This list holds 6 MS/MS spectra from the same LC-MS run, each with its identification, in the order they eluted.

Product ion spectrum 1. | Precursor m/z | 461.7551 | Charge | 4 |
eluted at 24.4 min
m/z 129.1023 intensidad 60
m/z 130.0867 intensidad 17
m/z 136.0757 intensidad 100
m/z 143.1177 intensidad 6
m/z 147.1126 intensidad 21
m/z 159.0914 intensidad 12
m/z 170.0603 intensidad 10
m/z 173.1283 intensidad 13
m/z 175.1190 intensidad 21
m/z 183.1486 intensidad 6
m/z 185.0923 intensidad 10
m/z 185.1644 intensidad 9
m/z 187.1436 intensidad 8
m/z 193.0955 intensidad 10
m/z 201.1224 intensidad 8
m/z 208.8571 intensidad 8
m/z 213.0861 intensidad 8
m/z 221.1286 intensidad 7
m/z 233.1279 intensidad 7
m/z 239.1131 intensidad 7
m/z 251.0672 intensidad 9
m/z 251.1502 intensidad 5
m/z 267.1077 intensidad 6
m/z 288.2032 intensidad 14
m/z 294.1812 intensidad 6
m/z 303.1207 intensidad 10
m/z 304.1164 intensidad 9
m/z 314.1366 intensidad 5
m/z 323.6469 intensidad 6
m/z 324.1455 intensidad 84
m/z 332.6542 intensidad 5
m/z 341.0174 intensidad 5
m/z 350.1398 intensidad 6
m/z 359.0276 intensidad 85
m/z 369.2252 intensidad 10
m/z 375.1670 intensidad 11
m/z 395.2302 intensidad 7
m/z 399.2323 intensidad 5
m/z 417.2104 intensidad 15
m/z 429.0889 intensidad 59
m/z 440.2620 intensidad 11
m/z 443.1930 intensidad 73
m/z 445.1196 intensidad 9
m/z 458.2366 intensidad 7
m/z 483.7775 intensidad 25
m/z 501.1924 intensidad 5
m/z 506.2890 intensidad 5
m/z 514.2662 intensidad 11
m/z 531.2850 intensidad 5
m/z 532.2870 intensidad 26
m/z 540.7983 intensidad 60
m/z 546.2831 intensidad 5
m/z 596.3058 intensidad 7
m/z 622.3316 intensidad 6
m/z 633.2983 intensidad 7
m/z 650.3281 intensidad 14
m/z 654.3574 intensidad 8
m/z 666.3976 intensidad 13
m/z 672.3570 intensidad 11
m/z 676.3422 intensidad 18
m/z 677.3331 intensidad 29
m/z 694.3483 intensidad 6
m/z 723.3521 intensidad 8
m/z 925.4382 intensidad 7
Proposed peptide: KFPYGGLNSGRPVTPPR at M+1
Probability correct: 99%
Theoretical neutral mass: 1841.9901 Da
Peak assignments:
* 136.0757 = immonium Y
* 175.1190 = y1
* 369.2252 = y3
* 375.1670 = PYGG internal
* 395.2302 = PVTP internal
* 440.2620 = y8(2+)
* 483.7775 = y9(2+)
* 532.2870 = y10-17(2+)
* 540.7983 = y10(2+)
* 622.3316 = a6
* 633.2983 = b6-17
* 650.3281 = b6
* 654.3574 = y13(2+)
* 666.3976 = y6

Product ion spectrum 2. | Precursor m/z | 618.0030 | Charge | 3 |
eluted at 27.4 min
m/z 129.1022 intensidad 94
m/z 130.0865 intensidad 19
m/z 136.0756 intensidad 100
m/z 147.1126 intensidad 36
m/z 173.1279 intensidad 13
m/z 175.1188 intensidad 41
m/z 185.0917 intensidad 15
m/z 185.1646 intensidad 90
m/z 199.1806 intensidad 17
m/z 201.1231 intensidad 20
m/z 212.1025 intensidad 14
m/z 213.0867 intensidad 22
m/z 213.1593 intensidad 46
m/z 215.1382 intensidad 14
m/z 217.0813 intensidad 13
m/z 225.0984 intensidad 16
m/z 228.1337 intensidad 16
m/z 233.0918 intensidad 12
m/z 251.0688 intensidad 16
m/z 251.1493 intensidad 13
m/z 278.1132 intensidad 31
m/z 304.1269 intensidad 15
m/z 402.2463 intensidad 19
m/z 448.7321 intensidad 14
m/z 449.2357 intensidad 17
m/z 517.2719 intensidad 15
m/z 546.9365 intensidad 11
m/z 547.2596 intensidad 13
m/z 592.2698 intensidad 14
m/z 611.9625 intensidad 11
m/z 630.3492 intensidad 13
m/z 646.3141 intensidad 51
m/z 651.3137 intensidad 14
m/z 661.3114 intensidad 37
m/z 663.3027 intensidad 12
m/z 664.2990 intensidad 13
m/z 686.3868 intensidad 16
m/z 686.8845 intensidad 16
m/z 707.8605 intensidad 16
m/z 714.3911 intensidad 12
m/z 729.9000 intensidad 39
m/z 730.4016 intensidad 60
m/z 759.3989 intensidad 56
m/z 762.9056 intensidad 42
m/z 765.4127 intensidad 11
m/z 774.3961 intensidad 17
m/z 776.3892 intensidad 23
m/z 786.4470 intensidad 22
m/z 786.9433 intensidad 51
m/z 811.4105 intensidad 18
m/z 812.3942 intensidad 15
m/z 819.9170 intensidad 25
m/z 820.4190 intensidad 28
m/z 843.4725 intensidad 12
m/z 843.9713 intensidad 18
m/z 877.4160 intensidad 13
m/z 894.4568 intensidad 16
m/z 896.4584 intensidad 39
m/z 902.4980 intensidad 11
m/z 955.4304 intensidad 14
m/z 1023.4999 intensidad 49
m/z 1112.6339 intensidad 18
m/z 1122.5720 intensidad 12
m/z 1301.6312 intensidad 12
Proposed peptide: VLNPNSNPIKLPDASSGK at M+1
Probability correct: 85%
Next best: VLN(deam)PNSNPIKLPDASSGK (10%)
The 1 Da shift has two readings: isotope or deamidation.
Theoretical neutral mass: 1849.9898 Da
Peak assignments for the first candidate:
* 129.1022 = y1-18
* 130.0865 = y1-17
* 147.1126 = y1
* 185.1646 = a2
* 213.1593 = b2
* 449.2357 = y5
* 661.3114 = y7
* 714.3911 = y14(2+)
* 762.9056 = y15(2+)
* 774.3961 = y8
* 811.4105 = y16-17(2+)
* 819.9170 = y16(2+)
* 820.4190 = y16(2+) 13C
* 902.4980 = y9
* 1112.6339 = y11

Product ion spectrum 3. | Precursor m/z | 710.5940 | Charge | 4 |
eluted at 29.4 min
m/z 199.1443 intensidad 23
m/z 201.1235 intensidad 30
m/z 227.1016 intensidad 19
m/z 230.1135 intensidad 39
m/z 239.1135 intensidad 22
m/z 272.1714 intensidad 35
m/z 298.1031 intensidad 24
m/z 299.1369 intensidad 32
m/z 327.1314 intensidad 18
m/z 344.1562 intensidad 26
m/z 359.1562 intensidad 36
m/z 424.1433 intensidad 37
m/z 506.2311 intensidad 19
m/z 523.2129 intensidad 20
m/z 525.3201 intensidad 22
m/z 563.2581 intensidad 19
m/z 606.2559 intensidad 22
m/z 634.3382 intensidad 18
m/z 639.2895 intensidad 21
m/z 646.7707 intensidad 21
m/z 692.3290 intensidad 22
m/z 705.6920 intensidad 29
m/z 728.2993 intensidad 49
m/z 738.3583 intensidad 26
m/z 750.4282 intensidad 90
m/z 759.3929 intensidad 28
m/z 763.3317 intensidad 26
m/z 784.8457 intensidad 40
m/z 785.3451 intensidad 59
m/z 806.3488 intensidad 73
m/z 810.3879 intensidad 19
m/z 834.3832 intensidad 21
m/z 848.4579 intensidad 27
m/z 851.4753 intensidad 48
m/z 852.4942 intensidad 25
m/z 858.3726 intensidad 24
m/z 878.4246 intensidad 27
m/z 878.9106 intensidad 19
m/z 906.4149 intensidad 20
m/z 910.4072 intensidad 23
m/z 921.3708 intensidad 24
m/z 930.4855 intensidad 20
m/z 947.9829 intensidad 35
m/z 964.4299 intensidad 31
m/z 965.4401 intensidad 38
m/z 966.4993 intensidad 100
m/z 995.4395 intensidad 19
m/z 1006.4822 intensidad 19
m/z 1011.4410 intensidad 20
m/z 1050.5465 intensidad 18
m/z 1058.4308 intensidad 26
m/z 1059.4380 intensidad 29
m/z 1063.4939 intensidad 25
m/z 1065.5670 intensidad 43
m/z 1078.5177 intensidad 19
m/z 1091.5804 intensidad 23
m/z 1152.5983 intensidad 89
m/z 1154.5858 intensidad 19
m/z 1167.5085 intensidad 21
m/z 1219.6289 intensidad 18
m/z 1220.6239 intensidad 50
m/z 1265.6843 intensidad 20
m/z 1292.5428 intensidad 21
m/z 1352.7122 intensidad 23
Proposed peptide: TGANPGFHEAVGDTMSLSVDTPQHLQK at M+2
Probability correct: 90%
Theoretical neutral mass: 2836.3450 Da
Peak assignments:
* 230.1135 = b3
* 327.1314 = b4-17
* 344.1562 = b4
* 639.2895 = PGFHEA internal
* 750.4282 = y6
* 834.3832 = b17-18(2+)
* 851.4753 = y7
* 964.4299 = b10-18
* 965.4401 = b10-18 13C
* 966.4993 = y8
* 1063.4939 = b11-18
* 1065.5670 = y9
* 1152.5983 = y10
* 1265.6843 = y11
* 1352.7122 = y12

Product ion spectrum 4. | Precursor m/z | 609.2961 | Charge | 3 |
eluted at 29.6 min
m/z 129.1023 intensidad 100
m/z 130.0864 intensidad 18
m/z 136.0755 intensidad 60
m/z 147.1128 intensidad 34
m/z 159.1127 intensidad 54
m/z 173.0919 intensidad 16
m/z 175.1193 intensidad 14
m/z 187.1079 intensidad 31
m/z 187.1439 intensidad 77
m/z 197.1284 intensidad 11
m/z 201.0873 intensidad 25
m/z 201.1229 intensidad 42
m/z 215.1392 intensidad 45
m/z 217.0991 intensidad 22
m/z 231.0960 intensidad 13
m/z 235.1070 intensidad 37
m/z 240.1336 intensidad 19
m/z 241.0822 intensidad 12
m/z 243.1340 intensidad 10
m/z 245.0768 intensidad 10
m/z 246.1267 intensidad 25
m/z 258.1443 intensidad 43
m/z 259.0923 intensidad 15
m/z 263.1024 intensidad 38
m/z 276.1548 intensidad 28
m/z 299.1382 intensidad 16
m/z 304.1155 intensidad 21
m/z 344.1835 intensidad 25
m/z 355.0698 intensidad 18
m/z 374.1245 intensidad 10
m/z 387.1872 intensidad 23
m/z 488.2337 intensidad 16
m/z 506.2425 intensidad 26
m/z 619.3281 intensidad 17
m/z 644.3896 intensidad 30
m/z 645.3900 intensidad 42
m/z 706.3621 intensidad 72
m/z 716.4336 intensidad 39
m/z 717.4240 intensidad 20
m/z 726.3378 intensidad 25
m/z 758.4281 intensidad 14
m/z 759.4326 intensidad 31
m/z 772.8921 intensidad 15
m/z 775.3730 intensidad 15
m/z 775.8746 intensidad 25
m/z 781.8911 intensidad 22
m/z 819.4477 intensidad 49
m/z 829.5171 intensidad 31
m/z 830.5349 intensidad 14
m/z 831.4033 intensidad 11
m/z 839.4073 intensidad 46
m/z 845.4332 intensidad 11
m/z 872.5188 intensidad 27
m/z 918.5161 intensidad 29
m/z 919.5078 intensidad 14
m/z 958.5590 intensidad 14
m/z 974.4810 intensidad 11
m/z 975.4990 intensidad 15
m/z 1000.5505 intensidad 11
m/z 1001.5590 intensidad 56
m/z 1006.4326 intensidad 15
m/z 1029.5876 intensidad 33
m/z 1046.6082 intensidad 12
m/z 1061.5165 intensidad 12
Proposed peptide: FDEEEEKVLSLTEEK at M+1
Probability correct: 99%
Theoretical neutral mass: 1823.8677 Da
Peak assignments:
* 129.1023 = y1-18
* 130.0864 = y1-17
* 147.1128 = y1
* 235.1070 = a2
* 258.1443 = y2-18
* 263.1024 = b2
* 276.1548 = y2
* 344.1835 = LTE internal
* 387.1872 = y3-18
* 488.2337 = y4-18
* 506.2425 = y4
* 619.3281 = y5
* 706.3621 = y6
* 772.8921 = y13-18(2+)
* 775.3730 = b13(2+)
* 775.8746 = b13(2+) 13C
* 781.8911 = y13(2+)
* 819.4477 = y7
* 839.4073 = y14(2+)
* 918.5161 = y8
* 1006.4326 = b8
* 1029.5876 = y9-17
* 1046.6082 = y9

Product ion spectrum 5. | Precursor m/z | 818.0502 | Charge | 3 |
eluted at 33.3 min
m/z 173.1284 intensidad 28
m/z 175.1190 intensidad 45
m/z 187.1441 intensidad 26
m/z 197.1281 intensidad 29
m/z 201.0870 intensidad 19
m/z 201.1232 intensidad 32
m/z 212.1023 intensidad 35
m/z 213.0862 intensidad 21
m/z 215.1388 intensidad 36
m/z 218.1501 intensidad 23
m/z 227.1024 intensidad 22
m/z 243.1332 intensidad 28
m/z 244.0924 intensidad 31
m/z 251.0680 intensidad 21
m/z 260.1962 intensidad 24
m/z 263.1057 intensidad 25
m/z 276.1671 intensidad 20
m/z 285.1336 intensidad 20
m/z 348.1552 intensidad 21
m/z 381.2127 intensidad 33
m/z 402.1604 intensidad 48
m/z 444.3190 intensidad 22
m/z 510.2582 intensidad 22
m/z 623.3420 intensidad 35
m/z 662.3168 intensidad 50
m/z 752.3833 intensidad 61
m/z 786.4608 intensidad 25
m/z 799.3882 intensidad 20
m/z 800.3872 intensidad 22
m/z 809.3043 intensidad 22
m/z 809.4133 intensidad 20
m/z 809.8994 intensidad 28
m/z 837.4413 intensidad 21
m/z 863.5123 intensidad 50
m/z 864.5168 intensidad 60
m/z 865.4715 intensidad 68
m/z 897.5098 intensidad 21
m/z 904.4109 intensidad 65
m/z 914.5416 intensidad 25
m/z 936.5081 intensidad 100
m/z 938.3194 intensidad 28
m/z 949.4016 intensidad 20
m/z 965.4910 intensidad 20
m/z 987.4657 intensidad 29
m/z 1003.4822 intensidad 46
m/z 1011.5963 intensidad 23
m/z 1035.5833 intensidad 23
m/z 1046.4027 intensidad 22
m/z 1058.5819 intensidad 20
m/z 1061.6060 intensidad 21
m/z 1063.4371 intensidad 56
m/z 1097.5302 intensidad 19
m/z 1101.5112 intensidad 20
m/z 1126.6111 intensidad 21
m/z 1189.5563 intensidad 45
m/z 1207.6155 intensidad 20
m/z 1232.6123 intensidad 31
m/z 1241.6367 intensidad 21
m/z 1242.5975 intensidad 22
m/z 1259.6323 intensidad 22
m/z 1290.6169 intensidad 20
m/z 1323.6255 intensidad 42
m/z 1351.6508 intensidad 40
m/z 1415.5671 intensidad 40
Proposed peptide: SSFGVPHNESEDEVAIELEYAK at M+2
Probability correct: 85%
Theoretical neutral mass: 2449.1285 Da
Peak assignments:
* 201.1232 = y2-17
* 218.1501 = y2
* 381.2127 = y3
* 510.2582 = y4
* 623.3420 = y5
* 752.3833 = y6
* 865.4715 = y7
* 936.5081 = y8
* 1035.5833 = y9
* 1415.5671 = b13

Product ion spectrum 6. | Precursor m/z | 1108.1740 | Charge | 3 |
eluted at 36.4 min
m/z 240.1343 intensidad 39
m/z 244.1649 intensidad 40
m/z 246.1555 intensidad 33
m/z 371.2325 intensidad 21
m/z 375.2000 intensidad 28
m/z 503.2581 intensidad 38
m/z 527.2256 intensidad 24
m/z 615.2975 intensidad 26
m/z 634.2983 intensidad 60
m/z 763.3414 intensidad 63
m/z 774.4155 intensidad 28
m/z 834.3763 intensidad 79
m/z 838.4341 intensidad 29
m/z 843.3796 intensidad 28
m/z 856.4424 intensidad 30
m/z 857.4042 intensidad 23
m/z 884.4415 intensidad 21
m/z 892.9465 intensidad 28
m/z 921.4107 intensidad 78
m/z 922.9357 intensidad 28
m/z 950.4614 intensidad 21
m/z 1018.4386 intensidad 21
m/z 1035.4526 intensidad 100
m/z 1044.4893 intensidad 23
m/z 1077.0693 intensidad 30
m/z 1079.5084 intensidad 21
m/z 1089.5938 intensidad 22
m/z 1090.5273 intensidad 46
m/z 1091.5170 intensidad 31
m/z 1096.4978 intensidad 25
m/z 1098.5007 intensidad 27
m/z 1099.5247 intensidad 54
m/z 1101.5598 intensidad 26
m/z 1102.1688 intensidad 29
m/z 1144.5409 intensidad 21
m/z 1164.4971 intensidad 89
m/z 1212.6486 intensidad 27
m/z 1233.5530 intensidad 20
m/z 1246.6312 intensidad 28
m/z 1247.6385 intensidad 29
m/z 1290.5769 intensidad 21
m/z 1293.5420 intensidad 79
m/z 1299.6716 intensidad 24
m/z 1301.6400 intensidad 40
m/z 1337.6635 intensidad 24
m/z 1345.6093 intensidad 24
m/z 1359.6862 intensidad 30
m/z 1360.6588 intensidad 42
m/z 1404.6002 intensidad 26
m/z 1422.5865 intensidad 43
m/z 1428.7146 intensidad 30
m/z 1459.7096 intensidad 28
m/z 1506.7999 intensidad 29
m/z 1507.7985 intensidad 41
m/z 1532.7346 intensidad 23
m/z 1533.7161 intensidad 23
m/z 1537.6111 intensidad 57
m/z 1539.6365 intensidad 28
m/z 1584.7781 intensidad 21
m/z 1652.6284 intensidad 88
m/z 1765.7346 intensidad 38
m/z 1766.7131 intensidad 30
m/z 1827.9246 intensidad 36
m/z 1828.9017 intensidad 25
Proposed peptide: EKLEDQIKDLSEQLDDEEENSAEMQEAR at M+1
Probability correct: 99%
Theoretical neutral mass: 3320.4838 Da
Peak assignments:
* 240.1343 = b2-18
* 246.1555 = y2
* 371.2325 = b3
* 375.2000 = y3
* 503.2581 = y4
* 615.2975 = b5
* 634.2983 = y5
* 763.3414 = y6
* 834.3763 = y7
* 838.4341 = b7-18
* 856.4424 = b7
* 884.4415 = b15-17(2+)
* 892.9465 = b15(2+)
* 921.4107 = y8
* 950.4614 = b16(2+)
* 1018.4386 = y9-17
* 1035.4526 = y9
* 1079.5084 = b18(2+)
* 1102.1688 = parent-17(3+)
* 1164.4971 = y10
* 1212.6486 = b10
* 1233.5530 = y21(2+)
* 1293.5420 = y11
* 1299.6716 = b11
* 1345.6093 = y23-17(2+)
* 1422.5865 = y12
* 1428.7146 = b12
* 1537.6111 = y13
* 1652.6284 = y14
* 1765.7346 = y15

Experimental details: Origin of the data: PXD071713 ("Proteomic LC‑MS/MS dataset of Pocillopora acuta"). The sample is from Pocillopora acuta. Experimental condition: material: whole larvae (pool of 10); time: stage 4 settler. Enzymatic digestion was performed using trypsin. The measurements used Q Exactive HF as the mass spectrometer and HCD for fragmentation.